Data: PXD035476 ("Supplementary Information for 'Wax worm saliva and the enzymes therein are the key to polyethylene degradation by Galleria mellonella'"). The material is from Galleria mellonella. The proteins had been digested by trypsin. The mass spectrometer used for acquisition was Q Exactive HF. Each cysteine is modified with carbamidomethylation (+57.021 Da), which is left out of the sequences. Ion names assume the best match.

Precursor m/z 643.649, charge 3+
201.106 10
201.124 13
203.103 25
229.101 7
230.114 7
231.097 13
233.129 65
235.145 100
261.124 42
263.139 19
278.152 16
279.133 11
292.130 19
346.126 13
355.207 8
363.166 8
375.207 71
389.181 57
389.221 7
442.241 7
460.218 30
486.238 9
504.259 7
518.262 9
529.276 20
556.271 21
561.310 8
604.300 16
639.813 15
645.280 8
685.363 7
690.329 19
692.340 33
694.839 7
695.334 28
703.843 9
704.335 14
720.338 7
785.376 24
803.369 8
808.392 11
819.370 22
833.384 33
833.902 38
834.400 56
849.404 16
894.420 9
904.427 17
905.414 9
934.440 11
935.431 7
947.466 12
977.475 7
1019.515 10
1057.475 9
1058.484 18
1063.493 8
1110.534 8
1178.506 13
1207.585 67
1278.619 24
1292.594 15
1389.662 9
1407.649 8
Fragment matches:
235.15,a2
375.21,y3
1207.59,y9
389.18,int. PYQ
834.40,y13++ 13C
261.12,y2-NH3
833.90,y13++
833.38,int. PYKEWE
460.22,int. PYQA
695.33,y11-NH3++
1278.62,y10
785.38,y12++
819.37,y6
556.27,y13+++
263.14,b2
292.13,int. YQ
690.33,y5
278.15,y2
604.30,y9++
639.81,y10++
704.34,b6-H2O
947.47,y7
201.11,int. PM-CO
703.84,y11++
518.26,int. PYKE
486.24,y4-H2O
1389.66,y11-NH3
363.17,int. YQA
1110.53,y8
694.84,y11-H2O++
389.22,int. PYK
720.34,int. PYQAPY
229.10,int. PM
Shortlist:
* VYPYQAPYKEWEPMK, probability 99%
Chemical formula: C93H129N19O24S | Bond coverage: 11 of 14 | From protein: Arylphorin-like (LOC113516215, A0ABM3N0F0) | Specificity: one end was not made by the enzyme | Residues the ladder does not order: V1-Y2, W11-E12, M14-K15